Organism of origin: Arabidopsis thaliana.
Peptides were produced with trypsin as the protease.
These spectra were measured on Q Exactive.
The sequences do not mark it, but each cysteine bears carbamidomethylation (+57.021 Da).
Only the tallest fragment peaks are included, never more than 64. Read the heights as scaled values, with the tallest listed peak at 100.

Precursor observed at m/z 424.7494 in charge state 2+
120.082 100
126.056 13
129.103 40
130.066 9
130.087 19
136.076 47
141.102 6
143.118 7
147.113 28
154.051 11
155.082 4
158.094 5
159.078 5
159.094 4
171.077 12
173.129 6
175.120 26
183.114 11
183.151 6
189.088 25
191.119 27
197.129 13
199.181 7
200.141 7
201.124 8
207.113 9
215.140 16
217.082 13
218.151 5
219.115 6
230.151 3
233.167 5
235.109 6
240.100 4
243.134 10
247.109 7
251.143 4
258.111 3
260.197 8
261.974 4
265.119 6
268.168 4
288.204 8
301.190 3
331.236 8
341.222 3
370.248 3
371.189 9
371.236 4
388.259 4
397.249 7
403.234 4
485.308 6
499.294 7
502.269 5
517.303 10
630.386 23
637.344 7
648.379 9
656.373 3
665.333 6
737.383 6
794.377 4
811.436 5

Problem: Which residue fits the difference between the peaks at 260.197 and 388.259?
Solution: The residue mass of glutamine (Q) is 128.059, which matches the gap of 128.062.

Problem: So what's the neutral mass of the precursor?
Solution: Using (m/z − 1.00728) × 2, the mass is 847.484 Da.

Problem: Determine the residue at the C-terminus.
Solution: Lysine (K)

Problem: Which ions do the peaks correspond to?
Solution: Imm-F at 120.082, y1-H2O at 129.103, y1 at 147.113, a2 at 191.119, y5 at 630.386, y1-NH3 at 130.087, y4 at 517.303, y2 at 260.197, y4-H2O at 499.294, b2 at 219.115, y3-NH3 at 371.236, y3 at 388.259, y3-H2O at 370.248

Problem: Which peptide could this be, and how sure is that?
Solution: AFIEQLK
Est. probability: 98%

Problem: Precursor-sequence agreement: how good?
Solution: theoretical_mz=424.7475; error=+4.6 ppm.

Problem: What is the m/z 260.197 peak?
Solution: m/z 260.197 is labelled y2, which refers to the last 2 residues (LK), charge 1+.

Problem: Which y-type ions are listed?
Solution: y1, y2, y3, y4 and y5.